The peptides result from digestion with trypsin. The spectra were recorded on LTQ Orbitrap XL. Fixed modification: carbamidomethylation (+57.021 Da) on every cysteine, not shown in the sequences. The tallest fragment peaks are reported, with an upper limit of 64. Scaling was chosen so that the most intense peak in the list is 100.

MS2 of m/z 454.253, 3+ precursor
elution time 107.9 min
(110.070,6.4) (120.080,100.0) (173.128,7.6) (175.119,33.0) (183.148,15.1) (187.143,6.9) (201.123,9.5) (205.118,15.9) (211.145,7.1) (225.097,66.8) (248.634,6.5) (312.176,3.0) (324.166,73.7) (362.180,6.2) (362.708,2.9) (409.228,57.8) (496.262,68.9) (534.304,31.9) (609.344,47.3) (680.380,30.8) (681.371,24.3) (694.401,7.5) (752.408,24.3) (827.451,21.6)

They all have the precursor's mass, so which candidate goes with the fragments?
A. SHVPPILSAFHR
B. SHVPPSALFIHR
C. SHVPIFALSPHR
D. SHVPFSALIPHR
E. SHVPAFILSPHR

C; SHVPIFALSPHR.

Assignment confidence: 99%
Ions assigned:
  175.119 y1
  312.176 y2
  409.228 y3
  205.118 y3++
  496.262 y4
  248.634 y4++
  609.344 y5
  680.380 y6
  827.451 y7
  225.097 b2
  324.166 b3
  534.304 b5
  681.371 b6
  752.408 b7
  173.128 internal LS-CO
  183.148 internal PI-CO
  201.123 internal LS
  211.145 internal PI
  110.070 imm. H
  120.080 imm. F